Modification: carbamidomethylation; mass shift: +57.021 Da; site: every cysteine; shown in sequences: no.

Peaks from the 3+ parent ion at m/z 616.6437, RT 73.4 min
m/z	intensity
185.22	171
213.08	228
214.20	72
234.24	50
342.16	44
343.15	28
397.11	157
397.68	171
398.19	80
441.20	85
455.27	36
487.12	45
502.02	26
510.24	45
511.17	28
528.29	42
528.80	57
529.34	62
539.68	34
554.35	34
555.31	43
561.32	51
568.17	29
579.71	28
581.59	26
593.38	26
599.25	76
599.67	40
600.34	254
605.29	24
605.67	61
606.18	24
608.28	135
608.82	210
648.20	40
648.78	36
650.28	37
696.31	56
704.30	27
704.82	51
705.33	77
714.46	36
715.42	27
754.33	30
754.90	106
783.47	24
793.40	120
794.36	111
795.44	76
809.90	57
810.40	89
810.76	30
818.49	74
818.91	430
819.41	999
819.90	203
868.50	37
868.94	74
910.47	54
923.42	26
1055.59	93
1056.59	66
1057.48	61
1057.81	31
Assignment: IVEVLKEDEPDAFESK
Confidence in the match: near certain
Close rivals: -
Elemental formula: C82H130N18O30; Calculated mass: 1846.9200 Da; Share of listed intensity explained: 20%; Cleavages seen: 8 of 15; From protein: Uncharacterized protein (AB1Y20_004969, A0AB34J568); Residues: 454-469; Organism: Prymnesium parvum; Measured neutral mass: 1846.909 Da
Peak annotations:
185.22	171	a2
213.08	228	b2
214.20	72	?
234.24	50	y2
342.16	44	b3
343.15	28	?
397.11	157	?
397.68	171	?
398.19	80	?
441.20	85	b4
455.27	36	?
487.12	45	?
502.02	26	?
510.24	45	y4
511.17	28	?
528.29	42	b9²⁺
528.80	57	?
529.34	62	?
539.68	34	?
554.35	34	b5
555.31	43	?
561.32	51	?
568.17	29	?
579.71	28	?
581.59	26	?
593.38	26	?
599.25	76	?
599.67	40	?
600.34	254	?
605.29	24	?
605.67	61	?
606.18	24	?
608.28	135	?
608.82	210	?
648.20	40	?
648.78	36	?
650.28	37	?
696.31	56	y6
704.30	27	y12²⁺
704.82	51	?
705.33	77	?
714.46	36	?
715.42	27	?
754.33	30	?
754.90	106	?
783.47	24	?
793.40	120	y7
794.36	111	?
795.44	76	?
809.90	57	?
810.40	89	?
810.76	30	?
818.49	74	y14²⁺
818.91	430	?
819.41	999	?
819.90	203	?
868.50	37	?
868.94	74	?
910.47	54	?
923.42	26	?
1055.59	93	b9
1056.59	66	b9 13C
1057.48	61	?
1057.81	31	?

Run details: The sample under study is from Prymnesium parvum. Sample details: strain: 12B1; material: lyophilized cell pellet; extract: tryptic peptides (urea/SDS lysate). Digestion: trypsin. Instrument = Orbitrap Fusion; fragmentation = CID. Fragment tolerance: 0.5 m/z.